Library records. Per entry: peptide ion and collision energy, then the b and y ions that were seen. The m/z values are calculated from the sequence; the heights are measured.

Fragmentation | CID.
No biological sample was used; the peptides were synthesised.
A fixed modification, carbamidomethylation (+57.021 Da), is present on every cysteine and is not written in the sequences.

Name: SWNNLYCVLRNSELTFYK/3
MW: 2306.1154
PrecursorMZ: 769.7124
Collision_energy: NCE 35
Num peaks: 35
229.126 4 y3^2
274.119 53 b2
310.176 6 y2
336.192 1 y5^2
388.162 4 b3
400.713 1 y6^2
444.229 3 y7^2
457.245 15 y3
501.251 1 y8^2
502.204 15 b4
558.292 16 y4
579.301 62 y9^2
615.289 52 b5
635.843 47 y10^2
653.822 16 b10^2
671.376 33 y5
685.377 30 y11^2
710.843 13 b11^2
754.359 13 b12^2
765.393 1 y12^2
778.352 3 b6
800.419 18 y6
818.880 4 b13^2
887.451 13 y7
903.466 100 y14^2
925.946 3 b15^2
938.383 6 b7
1001.494 35 y8
1037.451 7 b8
1081.012 13 b17^2
1150.535 19 b9
1157.595 1 y9
1270.679 1 y10
1306.636 1 b10
1420.679 1 b11

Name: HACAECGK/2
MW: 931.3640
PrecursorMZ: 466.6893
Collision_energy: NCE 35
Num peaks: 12
147.113 13 y1
204.134 4 y2
209.103 40 b2
247.107 6 y4^2
369.134 12 b3
393.637 52 b7^2
440.171 29 b4
564.245 53 y5
569.214 33 b5
724.275 100 y6
786.266 9 b7
795.312 42 y7

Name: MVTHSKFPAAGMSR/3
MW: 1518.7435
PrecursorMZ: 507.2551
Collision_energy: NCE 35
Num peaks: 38
175.119 4 y1
197.099 1 y3^2
231.116 13 b2
235.115 1 b4^2
261.129 2 y5^2
262.151 3 y2
278.631 1 b5^2
296.647 1 y6^2
332.164 6 b3
345.174 96 y7^2
393.191 11 y3
416.213 22 b7^2
418.708 26 y8^2
450.213 59 y4
464.739 19 b8^2
469.223 11 b4
482.755 12 y9^2
521.250 73 y5
526.271 30 y10^2
535.776 31 b10^2
556.255 6 b5
564.287 6 b11^2
592.287 34 y6
594.801 36 y11^2
629.807 6 b12^2
645.325 100 y12^2
673.323 6 b13^2
684.350 18 b6
689.340 42 y7
694.859 21 y13^2
831.418 18 b7
836.408 8 y8
928.471 1 b8
964.503 2 y9
999.508 1 b9
1051.535 4 y10
1070.545 1 b10
1188.594 1 y11

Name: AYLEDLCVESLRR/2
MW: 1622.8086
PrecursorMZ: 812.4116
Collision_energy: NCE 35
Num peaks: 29
235.108 2 b2
331.220 2 y2
348.192 3 b3
380.227 1 y6^2
444.304 2 y3
460.243 4 y7^2
477.234 2 b4
516.785 100 y8^2
531.336 15 y4
574.298 37 y9^2
592.261 4 b5
638.819 3 y10^2
660.379 6 y5
695.361 9 y11^2
705.345 6 b6
725.356 3 b12^2
759.447 7 y6
776.893 6 y12^2
865.376 2 b7
919.478 4 y7
964.444 4 b8
1032.562 4 y8
1093.487 3 b9
1147.589 2 y9
1180.519 1 b10
1276.631 1 y10
1293.603 1 b11
1389.715 1 y11
1449.704 15 b12

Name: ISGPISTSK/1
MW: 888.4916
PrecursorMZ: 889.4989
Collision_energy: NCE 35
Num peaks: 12
258.145 1 b3
335.193 5 y3
355.198 12 b4
422.225 48 y4
468.282 10 b5
535.309 3 y5
555.314 2 b6
632.361 27 y6
656.361 5 b7
689.383 100 y7
743.393 6 b8
776.415 27 y8

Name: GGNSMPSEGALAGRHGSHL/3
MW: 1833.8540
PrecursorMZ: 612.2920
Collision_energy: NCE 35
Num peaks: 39
207.111 1 y4^2
229.093 1 b3
269.161 1 y2
316.125 1 b4
356.193 1 y3
382.202 1 y7^2
413.214 1 y4
417.720 1 y8^2
447.166 6 b5
474.262 1 y9^2
509.781 1 y10^2
538.291 2 y11^2
544.218 1 b6
550.273 1 y5
602.813 6 y12^2
631.250 1 b7
643.301 1 b14^2
646.329 1 y13^2
694.855 100 y14^2
706.374 1 y6
740.341 1 b16^2
760.293 19 b8
760.375 19 y15^2
763.396 1 y7
783.858 1 b17^2
803.891 11 y16^2
817.315 1 b9
834.433 1 y8
852.387 1 b18^2
860.913 1 y17^2
888.352 1 b10
889.424 1 y18^2
947.517 1 y9
1001.436 1 b11
1018.554 1 y10
1072.473 1 b12
1075.576 1 y11
1204.618 1 y12
1291.650 1 y13

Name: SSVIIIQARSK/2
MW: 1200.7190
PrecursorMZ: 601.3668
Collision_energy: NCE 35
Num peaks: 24
175.071 2 b2
234.145 4 y2
274.140 17 b3
295.174 1 y5^2
351.716 3 y6^2
387.224 34 b4
390.246 11 y3
408.259 9 y7^2
461.283 27 y4
464.801 34 y8^2
500.308 24 b5
514.335 21 y9^2
528.314 2 b10^2
557.851 5 y10^2
589.342 47 y5
613.392 2 b6
702.426 100 y6
741.451 2 b7
812.488 2 b8
815.510 75 y7
928.594 25 y8
968.589 11 b9
1027.662 5 y9
1055.621 5 b10

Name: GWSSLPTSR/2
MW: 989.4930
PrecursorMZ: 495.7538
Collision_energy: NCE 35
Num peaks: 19
175.119 1 y1
230.629 1 y4^2
244.108 26 b2
262.151 1 y2
287.171 1 y5^2
331.140 8 b3
363.199 1 y3
374.203 1 y7^2
418.172 2 b4
460.251 100 y4
467.243 2 y8^2
531.256 47 b5
573.336 10 y5
628.309 1 b6
660.367 16 y6
729.357 4 b7
747.400 51 y7
816.389 1 b8
933.479 1 y8

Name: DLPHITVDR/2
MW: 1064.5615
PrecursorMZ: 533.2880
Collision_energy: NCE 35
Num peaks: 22
175.119 5 y1
229.118 1 b2
232.119 1 b4^2
290.146 1 y2
302.177 1 y5^2
326.171 1 b3
339.184 1 b6^2
370.706 11 y6^2
389.214 2 y3
419.233 100 y7^2
446.232 1 b8^2
463.230 4 b4
475.775 7 y8^2
490.262 14 y4
576.314 5 b5
603.346 16 y5
677.362 1 b6
740.405 6 y6
776.430 1 b7
837.458 9 y7
891.457 7 b8
950.542 1 y8

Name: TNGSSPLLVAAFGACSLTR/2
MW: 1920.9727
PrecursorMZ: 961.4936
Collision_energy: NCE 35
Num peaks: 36
276.167 1 y2
360.151 3 b4
389.251 3 y3
447.183 3 b5
476.283 6 y4
527.261 3 y10^2
544.236 2 b6
633.337 3 y12^2
636.313 17 y5
657.320 3 b7
707.350 16 y6
738.406 10 y14^2
764.372 54 y7
770.404 9 b8
781.922 5 y15^2
825.438 7 y16^2
869.473 25 b9
911.440 52 y8
940.510 27 b10
982.477 49 y9
1011.547 11 b11
1053.515 100 y10
1152.583 48 y11
1158.615 13 b12
1215.637 7 b13
1265.667 19 y12
1286.674 3 b14
1378.751 2 y13
1446.705 3 b15
1475.804 28 y14
1533.737 1 b16
1562.836 8 y15
1646.821 2 b17
1649.868 2 y16
1706.889 1 y17
1747.868 3 b18